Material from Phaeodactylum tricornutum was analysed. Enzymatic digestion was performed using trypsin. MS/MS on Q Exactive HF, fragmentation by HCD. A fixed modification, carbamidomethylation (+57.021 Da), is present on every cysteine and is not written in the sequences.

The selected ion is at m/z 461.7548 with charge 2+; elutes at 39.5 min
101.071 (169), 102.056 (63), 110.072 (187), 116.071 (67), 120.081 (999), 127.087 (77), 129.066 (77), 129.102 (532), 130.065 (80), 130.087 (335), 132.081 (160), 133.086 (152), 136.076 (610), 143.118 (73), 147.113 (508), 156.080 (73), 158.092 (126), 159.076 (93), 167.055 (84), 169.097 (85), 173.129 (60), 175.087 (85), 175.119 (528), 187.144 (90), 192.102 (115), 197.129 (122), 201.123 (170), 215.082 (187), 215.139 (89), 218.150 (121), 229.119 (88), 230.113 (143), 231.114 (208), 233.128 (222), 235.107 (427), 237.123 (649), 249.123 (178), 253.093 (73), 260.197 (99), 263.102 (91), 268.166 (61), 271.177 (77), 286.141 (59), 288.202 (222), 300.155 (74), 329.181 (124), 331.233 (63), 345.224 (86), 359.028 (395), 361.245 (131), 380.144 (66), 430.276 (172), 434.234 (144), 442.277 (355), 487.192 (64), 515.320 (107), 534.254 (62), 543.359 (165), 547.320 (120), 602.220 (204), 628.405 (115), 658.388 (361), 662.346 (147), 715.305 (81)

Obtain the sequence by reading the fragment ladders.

The precursor at m/z 461.7548 with charge 2+ has a neutral mass of 921.495 Da.

y series, read from the C-terminus, beginning at water plus a proton (19.018):
y1 175.119: +156.101 = R
y2 288.202: +113.083 = L/I
y4 430.276: +142.074 = perhaps A + A
y5 543.359: +113.083 = L/I
y6 658.388: +115.029 = D
From: last y ion; to: whole peptide (MH+); difference: 264.11 = a gap (could be T + Y, in either order)

Combined: (264.11 Da)DL(142.074 Da)LR. These steps give only the mass of each gap. L = Leu or Ile.

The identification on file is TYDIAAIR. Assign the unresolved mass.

Gap 264.11 -> TY (264.111)
Gap 142.074 -> AA (142.074)
Total: 921.492 Da calculated, 921.495 Da from the precursor.

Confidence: confident
Assigned peaks: 237.123 a2+, 136.076 imm. Y, 175.119 y1+, 658.388 y6+, 288.202 y2+, 430.276 y4+, 543.359 y5+, 158.092 y1-NH3+, 271.177 y2-NH3+, 300.155 int DIA, 380.144 b3+
Probably mixed in: DAYHDLVQPAVR (3+, m/z 461.91): 345.224 y3+, 442.277 y4+, 487.192 b4+, 602.220 b5+, 715.305 b6+